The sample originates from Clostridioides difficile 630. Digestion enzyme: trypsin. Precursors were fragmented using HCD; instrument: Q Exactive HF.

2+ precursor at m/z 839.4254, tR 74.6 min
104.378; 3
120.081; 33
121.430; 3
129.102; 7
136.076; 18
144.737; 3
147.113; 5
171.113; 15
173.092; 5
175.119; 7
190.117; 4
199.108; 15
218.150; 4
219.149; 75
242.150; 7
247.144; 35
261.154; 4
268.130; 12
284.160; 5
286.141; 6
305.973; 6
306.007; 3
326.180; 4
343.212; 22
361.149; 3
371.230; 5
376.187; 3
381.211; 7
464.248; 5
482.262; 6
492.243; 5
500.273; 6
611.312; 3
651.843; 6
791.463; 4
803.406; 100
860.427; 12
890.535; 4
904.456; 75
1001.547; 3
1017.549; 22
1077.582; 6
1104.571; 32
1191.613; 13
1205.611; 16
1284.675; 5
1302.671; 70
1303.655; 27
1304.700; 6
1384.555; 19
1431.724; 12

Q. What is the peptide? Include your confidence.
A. FVEPTSITPFSEPAR
Probability correct: 0.99

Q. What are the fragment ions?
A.
y1 +R: 175.119
y3 +PA: 343.212
y7: 803.406
y8 +T: 904.456
y9 +I: 1017.549
y10 +S: 1104.571
y11 +T: 1205.611
y12 +P: 1302.671
y12^2: 651.843
y13 +E: 1431.724
b2 +FV: 247.144
b3 +E: 376.187
y3-17: 326.180
y9-18^2: 500.273
y12-18: 1284.675
a2: 219.149
internal-PT-28: 171.113
internal-PT: 199.108
internal-PTS-18: 268.130
internal-PTS: 286.141
imm F: 120.081

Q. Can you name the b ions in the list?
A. b2 and b3.

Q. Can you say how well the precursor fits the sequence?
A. Compared with the calculated m/z (839.4278), the error amounts to -2.8 ppm.

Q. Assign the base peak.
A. Peak m/z 803.406 -> y7: the last 7 residues (PFSEPAR), charge 1+.

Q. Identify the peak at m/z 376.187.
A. m/z 376.187 is b3: the first 3 residues (FVE), charge 1+.